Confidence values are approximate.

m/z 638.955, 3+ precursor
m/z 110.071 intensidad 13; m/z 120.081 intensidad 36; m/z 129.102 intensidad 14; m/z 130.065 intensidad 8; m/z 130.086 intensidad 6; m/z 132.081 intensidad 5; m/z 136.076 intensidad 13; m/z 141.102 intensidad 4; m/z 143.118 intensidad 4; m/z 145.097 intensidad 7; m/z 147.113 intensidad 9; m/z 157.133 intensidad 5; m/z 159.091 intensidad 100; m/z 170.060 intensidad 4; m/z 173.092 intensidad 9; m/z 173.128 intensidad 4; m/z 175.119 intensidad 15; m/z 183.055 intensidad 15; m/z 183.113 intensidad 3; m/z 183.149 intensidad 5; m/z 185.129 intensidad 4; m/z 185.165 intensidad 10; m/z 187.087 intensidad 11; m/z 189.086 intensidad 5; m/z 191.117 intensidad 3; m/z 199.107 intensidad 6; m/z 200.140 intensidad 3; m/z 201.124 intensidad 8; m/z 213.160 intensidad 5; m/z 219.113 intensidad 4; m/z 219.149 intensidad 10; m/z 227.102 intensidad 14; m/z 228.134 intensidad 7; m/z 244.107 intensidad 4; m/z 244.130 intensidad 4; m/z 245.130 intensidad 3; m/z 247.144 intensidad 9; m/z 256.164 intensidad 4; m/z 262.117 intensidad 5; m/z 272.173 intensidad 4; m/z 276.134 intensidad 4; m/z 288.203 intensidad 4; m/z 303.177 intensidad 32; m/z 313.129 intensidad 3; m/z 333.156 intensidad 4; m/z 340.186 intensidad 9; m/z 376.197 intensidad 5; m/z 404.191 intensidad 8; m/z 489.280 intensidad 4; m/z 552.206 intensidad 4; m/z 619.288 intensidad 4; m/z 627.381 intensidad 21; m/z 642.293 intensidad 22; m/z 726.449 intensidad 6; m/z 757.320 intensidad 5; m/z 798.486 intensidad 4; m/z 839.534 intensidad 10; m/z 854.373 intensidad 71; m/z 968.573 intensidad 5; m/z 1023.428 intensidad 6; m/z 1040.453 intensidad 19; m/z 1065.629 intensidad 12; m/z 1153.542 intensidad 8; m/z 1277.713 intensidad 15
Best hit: DGWGGFAALWPDSHDQR
Confidence in the match: 0.90
PTMs: none | Chemical formula: C86H115N25O26 | Theoretical neutral mass: 1913.8445 Da | Intensity explained: 54% | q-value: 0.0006 | Protein: Protein Gawky isoform X1 (LOC118264424, A0A2H1WL85) | Protein positions: 1271-1287 | Organism: Spodoptera frugiperda | Precursor neutral mass: 1913.843 Da | Order not fixed by the main ion series: D1-A8, S13-D15
Ions assigned:
m/z 110.071 intensidad 13 (immonium H); m/z 120.081 intensidad 36 (immonium F); m/z 129.102 intensidad 14 (?); m/z 130.065 intensidad 8 (?); m/z 130.086 intensidad 6 (?); m/z 132.081 intensidad 5 (?); m/z 136.076 intensidad 13 (?); m/z 141.102 intensidad 4 (?); m/z 143.118 intensidad 4 (?); m/z 145.097 intensidad 7 (?); m/z 147.113 intensidad 9 (?); m/z 157.133 intensidad 5 (AL-CO internal); m/z 159.091 intensidad 100 (immonium W); m/z 170.060 intensidad 4 (?); m/z 173.092 intensidad 9 (?); m/z 173.128 intensidad 4 (?); m/z 175.119 intensidad 15 (y_1); m/z 183.055 intensidad 15 (?); m/z 183.113 intensidad 3 (?); m/z 183.149 intensidad 5 (?); m/z 185.129 intensidad 4 (AL internal); m/z 185.165 intensidad 10 (?); m/z 187.087 intensidad 11 (?); m/z 189.086 intensidad 5 (?); m/z 191.117 intensidad 3 (FA-CO internal); m/z 199.107 intensidad 6 (?); m/z 200.140 intensidad 3 (?); m/z 201.124 intensidad 8 (?); m/z 213.160 intensidad 5 (?); m/z 219.113 intensidad 4 (FA internal); m/z 219.149 intensidad 10 (?); m/z 227.102 intensidad 14 (?); m/z 228.134 intensidad 7 (?); m/z 244.107 intensidad 4 (GW internal); m/z 244.130 intensidad 4 (?); m/z 245.130 intensidad 3 (?); m/z 247.144 intensidad 9 (?); m/z 256.164 intensidad 4 (AAL internal); m/z 262.117 intensidad 5 (GGF internal); m/z 272.173 intensidad 4 (?); m/z 276.134 intensidad 4 (GFA internal); m/z 288.203 intensidad 4 (?); m/z 303.177 intensidad 32 (y_2); m/z 313.129 intensidad 3 (?); m/z 333.156 intensidad 4 (GGFA internal); m/z 340.186 intensidad 9 (?); m/z 376.197 intensidad 5 (?); m/z 404.191 intensidad 8 (?); m/z 489.280 intensidad 4 (?); m/z 552.206 intensidad 4 (PDSHD internal); m/z 619.288 intensidad 4 (?); m/z 627.381 intensidad 21 (?); m/z 642.293 intensidad 22 (y_5); m/z 726.449 intensidad 6 (?); m/z 757.320 intensidad 5 (y_6); m/z 798.486 intensidad 4 (?); m/z 839.534 intensidad 10 (?); m/z 854.373 intensidad 71 (y_7); m/z 968.573 intensidad 5 (?); m/z 1023.428 intensidad 6 (y_8-NH3); m/z 1040.453 intensidad 19 (y_8); m/z 1065.629 intensidad 12 (?); m/z 1153.542 intensidad 8 (y_9); m/z 1277.713 intensidad 15 (?)

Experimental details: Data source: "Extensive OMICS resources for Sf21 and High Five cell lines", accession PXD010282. The study covers Spodoptera frugiperda and Trichoplusia ni. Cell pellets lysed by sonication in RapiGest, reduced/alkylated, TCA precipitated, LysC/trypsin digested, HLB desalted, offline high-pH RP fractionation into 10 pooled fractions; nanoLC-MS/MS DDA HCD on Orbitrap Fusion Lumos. Conditions of this sample: strain: Sf21; material: cells; extract: tryptic peptides, high pH reversed-phase prefractionated; method: MaxQuant Andromeda peak list, HCD FTMS. Protease used: trypsin. Fragment m/z values are singly charged equivalents where a charge could be assigned, and as recorded otherwise.